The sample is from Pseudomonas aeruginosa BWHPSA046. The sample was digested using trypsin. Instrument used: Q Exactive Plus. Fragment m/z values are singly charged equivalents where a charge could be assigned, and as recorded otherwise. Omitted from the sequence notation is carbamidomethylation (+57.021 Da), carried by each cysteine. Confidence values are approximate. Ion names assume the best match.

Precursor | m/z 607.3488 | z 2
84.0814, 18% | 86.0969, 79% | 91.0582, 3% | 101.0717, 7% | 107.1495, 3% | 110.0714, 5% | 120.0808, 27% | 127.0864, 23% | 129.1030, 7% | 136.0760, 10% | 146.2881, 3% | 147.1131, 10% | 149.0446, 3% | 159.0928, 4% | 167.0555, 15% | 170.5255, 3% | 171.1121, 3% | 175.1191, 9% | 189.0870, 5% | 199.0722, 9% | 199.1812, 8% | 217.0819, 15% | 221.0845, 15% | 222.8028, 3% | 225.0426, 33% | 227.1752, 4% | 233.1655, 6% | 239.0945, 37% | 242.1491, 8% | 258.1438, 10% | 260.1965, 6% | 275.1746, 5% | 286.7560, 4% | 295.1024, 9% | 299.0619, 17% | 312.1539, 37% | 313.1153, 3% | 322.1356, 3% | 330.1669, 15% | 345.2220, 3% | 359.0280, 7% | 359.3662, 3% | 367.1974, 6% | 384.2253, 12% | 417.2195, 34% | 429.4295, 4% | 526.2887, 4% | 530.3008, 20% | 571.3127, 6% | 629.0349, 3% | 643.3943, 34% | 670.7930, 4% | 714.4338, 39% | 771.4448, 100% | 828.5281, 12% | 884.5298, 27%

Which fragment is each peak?
- 175.1191: y1 +R
- 417.2195: y4 +GQG
- 530.3008: y5 +L
- 643.3943: y6 +L
- 714.4338: y7 +A
- 771.4448: y8 +G
- 884.5298: y9 +L
- 217.0819: b2 +DT
- 330.1669: b3 +L
- 571.3127: b6 +LGA
- 199.0722: b2-H2O
- 312.1539: b3-H2O
- 189.0870: a2
- 171.1121: int LG
- 199.1812: int LL-CO
- 227.1752: int LL
- 242.1491: int LGA
- 86.0969: immonium L/I
- 101.0717: immonium Q

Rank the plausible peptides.
* DTLLGALLGQGR | confident, 99%

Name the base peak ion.
The ion y8 gives the peak at m/z 771.4448; it corresponds to the last 8 residues (GALLGQGR), charge 1+.

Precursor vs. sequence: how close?
Compared with the calculated m/z (607.3486), the error amounts to +0.3 ppm.